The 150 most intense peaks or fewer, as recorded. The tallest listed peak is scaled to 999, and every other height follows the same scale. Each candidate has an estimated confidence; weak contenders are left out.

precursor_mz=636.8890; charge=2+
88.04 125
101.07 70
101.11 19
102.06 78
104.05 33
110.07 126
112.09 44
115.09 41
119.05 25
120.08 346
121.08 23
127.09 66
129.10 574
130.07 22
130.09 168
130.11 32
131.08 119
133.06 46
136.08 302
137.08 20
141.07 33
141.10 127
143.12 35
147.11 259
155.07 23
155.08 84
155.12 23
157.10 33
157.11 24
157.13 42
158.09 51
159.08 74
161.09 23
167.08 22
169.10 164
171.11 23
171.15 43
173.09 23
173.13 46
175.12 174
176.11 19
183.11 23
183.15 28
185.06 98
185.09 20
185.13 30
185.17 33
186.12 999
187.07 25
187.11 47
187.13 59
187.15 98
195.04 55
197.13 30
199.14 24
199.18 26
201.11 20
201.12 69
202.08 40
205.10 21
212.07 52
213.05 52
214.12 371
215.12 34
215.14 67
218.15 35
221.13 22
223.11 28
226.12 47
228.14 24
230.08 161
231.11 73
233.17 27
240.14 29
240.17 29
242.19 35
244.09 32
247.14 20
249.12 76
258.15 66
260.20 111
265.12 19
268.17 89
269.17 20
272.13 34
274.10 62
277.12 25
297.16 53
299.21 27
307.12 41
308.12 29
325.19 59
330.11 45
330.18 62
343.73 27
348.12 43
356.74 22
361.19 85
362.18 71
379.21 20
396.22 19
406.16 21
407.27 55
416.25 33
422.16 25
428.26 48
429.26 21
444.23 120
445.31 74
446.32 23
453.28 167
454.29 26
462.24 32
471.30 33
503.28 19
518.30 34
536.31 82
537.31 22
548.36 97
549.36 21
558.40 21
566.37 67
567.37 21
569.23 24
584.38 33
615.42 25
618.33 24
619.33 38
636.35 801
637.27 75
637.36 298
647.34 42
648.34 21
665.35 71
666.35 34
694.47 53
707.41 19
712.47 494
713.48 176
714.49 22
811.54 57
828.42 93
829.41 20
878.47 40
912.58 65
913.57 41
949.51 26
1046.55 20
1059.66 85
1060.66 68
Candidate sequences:
- NVFTVPGIGKLK: 99%
Mods: none
Source protein: Viral histone-like protein (hupB, A0A0K2GIF8)
Location: 42-53
Species: Nitrospira moscoviensis
Residues the ladder does not order: N1-V2, G9-K10
Annotation: y1 at 147.11, y2 at 260.20, y4 at 445.31, y5 at 558.40, y6 at 615.42, y7 at 712.47, y7^2+ at 356.74, y8 at 811.54, y9 at 912.58, y10 at 1059.66, b2 at 214.12, b3 at 361.19, b4 at 462.24, y1-18 at 129.10, y1-17 at 130.09, y2-18 at 242.19, b4-18 at 444.23, a2 at 186.12, internal-GIG at 228.14, internal-PGI at 268.17, internal-IGK at 299.21, internal-PGIG at 325.19, internal-PGIGK at 453.28, internal-PGIGKL at 566.37, imm. K at 101.11, imm. F at 120.08, imm. F iso1 at 121.08, y1-18 iso1 at 130.11, a2 iso1 at 187.13, b2 iso1 at 215.12, internal-PGI iso1 at 269.17, y4 iso1 at 446.32, internal-PGIGK iso1 at 454.29, internal-PGIGKL iso1 at 567.37, y7 iso1 at 713.48, y7 iso2 at 714.49, y10 iso1 at 1060.66

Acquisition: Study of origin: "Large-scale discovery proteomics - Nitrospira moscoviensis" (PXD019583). Taxon: Nitrospira moscoviensis. The sample: strain: M-1; genome: NZ_CP011801.1; material: cells; medium: NOB mineral salts medium with nitrite; setting: membrane bioreactor, steady state; extract: membrane protein fraction (DDM solubilised). Digestion protease: trypsin. MS instrument: Q Exactive.